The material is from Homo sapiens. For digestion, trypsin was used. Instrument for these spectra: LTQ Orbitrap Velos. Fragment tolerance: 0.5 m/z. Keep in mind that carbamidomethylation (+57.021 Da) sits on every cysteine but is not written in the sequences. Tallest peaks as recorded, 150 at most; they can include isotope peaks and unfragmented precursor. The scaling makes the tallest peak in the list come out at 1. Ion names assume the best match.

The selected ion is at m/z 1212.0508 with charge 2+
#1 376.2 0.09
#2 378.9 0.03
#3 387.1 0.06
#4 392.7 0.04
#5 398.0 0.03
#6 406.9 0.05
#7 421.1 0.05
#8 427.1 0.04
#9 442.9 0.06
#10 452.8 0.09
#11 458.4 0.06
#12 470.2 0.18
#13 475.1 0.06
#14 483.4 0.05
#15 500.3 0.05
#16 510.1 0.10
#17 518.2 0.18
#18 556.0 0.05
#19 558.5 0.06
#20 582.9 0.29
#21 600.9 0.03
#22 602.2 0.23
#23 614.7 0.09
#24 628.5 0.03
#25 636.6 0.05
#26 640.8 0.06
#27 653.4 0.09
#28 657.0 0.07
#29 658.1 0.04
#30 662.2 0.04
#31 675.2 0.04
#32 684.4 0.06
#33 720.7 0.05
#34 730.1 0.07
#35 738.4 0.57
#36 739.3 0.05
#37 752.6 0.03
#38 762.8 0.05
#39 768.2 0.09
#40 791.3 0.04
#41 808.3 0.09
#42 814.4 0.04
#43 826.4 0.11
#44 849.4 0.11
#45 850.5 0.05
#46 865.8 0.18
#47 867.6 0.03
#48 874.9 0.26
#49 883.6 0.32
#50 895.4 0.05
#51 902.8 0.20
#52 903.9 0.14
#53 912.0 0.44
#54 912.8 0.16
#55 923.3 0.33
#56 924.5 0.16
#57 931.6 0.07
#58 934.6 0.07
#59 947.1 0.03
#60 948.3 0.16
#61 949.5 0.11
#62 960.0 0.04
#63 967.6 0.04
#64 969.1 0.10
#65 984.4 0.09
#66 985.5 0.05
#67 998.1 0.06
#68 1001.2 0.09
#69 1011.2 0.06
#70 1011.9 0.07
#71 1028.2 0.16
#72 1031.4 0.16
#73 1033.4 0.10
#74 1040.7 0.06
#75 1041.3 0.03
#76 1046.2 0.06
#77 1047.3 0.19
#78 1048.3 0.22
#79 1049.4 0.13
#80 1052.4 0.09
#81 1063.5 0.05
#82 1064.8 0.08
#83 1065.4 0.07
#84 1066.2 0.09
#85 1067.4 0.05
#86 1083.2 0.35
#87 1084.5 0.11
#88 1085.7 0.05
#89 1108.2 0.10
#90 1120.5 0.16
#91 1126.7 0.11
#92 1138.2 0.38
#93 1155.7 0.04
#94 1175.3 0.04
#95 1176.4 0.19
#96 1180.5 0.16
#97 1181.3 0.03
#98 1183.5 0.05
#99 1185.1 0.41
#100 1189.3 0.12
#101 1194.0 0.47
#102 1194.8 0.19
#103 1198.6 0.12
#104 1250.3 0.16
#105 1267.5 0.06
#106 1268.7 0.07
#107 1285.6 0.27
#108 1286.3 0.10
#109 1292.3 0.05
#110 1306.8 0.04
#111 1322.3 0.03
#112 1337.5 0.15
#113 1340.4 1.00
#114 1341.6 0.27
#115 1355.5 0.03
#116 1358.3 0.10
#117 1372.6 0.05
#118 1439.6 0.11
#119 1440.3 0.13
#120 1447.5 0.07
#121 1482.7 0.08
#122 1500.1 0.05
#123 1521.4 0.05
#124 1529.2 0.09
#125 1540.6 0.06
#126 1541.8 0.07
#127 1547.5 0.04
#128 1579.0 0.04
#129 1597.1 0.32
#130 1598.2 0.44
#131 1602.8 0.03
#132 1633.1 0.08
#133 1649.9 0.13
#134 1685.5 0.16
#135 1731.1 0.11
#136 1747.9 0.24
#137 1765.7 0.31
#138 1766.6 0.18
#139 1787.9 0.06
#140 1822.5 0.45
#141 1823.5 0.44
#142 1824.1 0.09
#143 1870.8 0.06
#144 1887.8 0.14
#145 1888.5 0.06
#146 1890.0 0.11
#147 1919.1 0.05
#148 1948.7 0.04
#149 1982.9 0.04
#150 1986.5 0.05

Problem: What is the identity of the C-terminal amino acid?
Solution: Lysine, symbol K.

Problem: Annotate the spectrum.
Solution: 1340.4 = y12; 738.4 = y6; 1822.5 = y18; 912.0 = y18 2+; 1823.5 = y18 isotope; 1138.2 = y10; 1083.2 = b11 or y21 2+; 923.3 = y8; 883.6 = y17 2+; 1765.7 = y17; 1341.6 = y12 isotope; 1285.6 = b13; 470.2 = b4-H2O; 1766.6 = y17 isotope; 518.2 = y4; 1120.5 = y10-H2O; 924.5 = y8 isotope; 1180.5 = b12-H2O; 1685.5 = b17; 1887.8 = b19-H2O; 1198.6 = b12; 826.4 = b8; 849.4 = y7-NH3; 1439.6 = y13; 1033.4 = y9-H2O; 984.4 = b10; 808.3 = b8-H2O; 1065.4 = b11-H2O; 387.1 = y3-H2O; 1267.5 = b13-H2O; 739.3 = y6 isotope; 985.5 = b10 isotope; 1372.6 = b14; 850.5 = y7-NH3 isotope; 1355.5 = b14-NH3

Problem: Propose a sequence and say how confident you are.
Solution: EENDLGPAGTVDSSQGQGYLEEK
Confidence: near certain, 99%

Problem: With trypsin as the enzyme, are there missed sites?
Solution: It has none.

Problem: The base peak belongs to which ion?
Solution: m/z 1340.4, ion y12, the last 12 residues (DSSQGQGYLEEK), charge 1+.

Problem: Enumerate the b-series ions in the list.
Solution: b8, b10, b12, b13, b14 and b17.

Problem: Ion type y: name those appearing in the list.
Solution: y4, y6, y8, y10, y12, y13, y17 and y18.